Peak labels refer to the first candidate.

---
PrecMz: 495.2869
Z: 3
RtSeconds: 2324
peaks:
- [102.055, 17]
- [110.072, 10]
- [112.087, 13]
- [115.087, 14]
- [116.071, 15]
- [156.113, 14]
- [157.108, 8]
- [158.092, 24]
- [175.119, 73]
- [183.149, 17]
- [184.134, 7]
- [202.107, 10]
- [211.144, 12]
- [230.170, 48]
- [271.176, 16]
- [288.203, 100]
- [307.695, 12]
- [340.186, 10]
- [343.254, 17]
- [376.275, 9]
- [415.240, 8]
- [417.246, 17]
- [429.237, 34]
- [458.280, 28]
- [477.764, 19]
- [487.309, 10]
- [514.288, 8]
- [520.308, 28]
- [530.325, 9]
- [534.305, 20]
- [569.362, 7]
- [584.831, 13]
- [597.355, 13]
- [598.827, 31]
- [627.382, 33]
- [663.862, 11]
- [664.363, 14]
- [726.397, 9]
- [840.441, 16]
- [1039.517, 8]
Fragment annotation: 175.119 (y1) | 288.203 (y2) | 417.246 (y3) | 530.325 (y4) | 627.382 (y5) | 343.254 (b1) | 458.280 (b2) | 307.695 (b3^2+) | 429.237 (b5^2+) | 477.764 (b6^2+) | 534.305 (b7^2+) | 598.827 (b8^2+) | 157.108 (y1-H2O) | 158.092 (y1-NH3) | 271.176 (y2-NH3) | 597.355 (b3-NH3) | 726.397 (b4-NH3) | 840.441 (b5-NH3) | 183.149 (internal PL-CO) | 211.144 (internal PL) | 340.186 (internal PLE) | 102.055 (immonium E) | 112.087 (immonium R-NH3) | 230.170 (cleaved tag)
Shortlist: {"[TMT6plex]-LDRENPLELR": "very strong"}
Mods: a TMT 6/10/11-plex tag on the N-terminus; Formula: C61[13C]4H111N18[15N]O20; Calculated monoisotopic mass: 1482.8357 Da; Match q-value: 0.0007; From protein: ArhGAP9 (Arhgap9, Q1HDU4); Location: 350-359; Order not fixed by the main ion series: E4-N5

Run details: Species of origin: Mus musculus. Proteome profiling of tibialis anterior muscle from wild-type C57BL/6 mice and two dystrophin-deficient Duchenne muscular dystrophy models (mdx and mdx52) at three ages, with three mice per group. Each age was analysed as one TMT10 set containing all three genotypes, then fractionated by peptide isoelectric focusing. Experimental condition: strain: C57BL/6 background; material: tibialis anterior muscle; health: mixed: healthy and Duchenne muscular dystrophy models; multiplexed genotypes: wild type, mdx, mdx52 (3 mice each); fraction: IEF fraction 56. The protease here was trypsin. The spectra come from Q Exactive, and fragmentation was by HCD.